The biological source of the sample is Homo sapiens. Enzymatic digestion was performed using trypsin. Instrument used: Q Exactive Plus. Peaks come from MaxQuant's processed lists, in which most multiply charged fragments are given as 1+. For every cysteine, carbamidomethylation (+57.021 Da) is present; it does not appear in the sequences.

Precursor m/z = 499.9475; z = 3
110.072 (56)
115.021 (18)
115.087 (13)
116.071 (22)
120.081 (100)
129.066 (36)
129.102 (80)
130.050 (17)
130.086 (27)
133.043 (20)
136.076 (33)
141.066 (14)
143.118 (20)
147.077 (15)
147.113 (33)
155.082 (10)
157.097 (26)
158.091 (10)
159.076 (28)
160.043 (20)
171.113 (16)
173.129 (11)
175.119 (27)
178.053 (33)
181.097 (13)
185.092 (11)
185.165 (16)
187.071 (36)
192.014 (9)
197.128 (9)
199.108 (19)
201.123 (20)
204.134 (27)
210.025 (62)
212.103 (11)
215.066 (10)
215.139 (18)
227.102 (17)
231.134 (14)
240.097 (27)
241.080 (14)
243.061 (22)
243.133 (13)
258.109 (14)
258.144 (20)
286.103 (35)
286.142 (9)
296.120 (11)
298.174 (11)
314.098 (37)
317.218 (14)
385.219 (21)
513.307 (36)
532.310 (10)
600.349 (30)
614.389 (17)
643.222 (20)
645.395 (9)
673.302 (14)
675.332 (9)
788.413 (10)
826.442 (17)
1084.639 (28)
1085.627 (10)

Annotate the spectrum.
[(147.113, "y(1)"), (532.310, "y(4)"), (645.395, "y(5)"), (1084.639, "y(9)"), (157.097, "b(2)"), (286.142, "b(3)"), (130.086, "y(1)-NH3"), (129.102, "a(2)"), (258.144, "a(3)")]

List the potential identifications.
VGEQPTLQLKEQK
Estimated confidence: 99%
Other possibilities: none

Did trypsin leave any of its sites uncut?
1, located after K10.

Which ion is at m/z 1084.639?
The annotation at m/z 1084.639 is y(9), which stands for the last 9 residues (PTLQLKEQK), charge 1+.

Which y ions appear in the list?
y1, y4, y5 and y9.

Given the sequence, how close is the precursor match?
The theoretical m/z is 499.9472, which gives an error of +0.5 ppm.